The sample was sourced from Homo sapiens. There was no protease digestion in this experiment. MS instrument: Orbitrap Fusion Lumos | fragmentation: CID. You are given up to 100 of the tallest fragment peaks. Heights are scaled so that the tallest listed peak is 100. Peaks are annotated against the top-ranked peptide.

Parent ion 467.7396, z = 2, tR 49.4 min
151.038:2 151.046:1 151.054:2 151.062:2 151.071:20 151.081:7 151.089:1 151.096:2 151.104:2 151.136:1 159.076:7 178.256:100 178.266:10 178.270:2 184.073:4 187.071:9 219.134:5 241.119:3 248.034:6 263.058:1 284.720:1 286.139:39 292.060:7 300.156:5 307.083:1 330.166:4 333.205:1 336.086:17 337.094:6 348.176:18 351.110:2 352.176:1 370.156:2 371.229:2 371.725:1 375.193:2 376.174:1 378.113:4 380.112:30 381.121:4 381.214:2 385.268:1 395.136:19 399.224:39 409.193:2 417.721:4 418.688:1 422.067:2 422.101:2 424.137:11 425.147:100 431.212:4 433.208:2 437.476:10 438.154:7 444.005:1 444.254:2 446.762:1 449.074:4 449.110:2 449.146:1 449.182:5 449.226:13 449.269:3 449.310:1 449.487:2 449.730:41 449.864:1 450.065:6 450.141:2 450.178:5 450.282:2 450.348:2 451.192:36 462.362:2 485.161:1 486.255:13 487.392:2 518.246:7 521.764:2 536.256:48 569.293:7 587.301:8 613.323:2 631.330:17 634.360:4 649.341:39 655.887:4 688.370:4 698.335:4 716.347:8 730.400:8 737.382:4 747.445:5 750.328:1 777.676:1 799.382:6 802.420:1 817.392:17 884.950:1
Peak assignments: a2 at 159.076; b2 at 187.071; y2 at 219.134; b3 at 286.139; y3-H2O at 330.166; y3 at 348.176; a4 at 371.229; b4-H2O at 381.214; b4 at 399.224; y4-H2O at 431.212; y4 at 449.226; b5 at 486.255; y5-H2O at 518.246; y5 at 536.256; b6-H2O at 569.293; b6 at 587.301; y6-H2O at 631.330; y6 at 649.341; b7-H2O at 698.335; b7 at 716.347; y7-H2O at 730.400; b8-H2O at 799.382; b8 at 817.392
Proposed sequence: DAVISTETV
Assignment confidence: 99%
Molecular formula: C39H67N9O17
Theoretical neutral mass: 933.4655 Da
Backbone bonds with an ion: 7 of 8
Organism: Homo sapiens
Order not fixed by the main ion series: D1-A2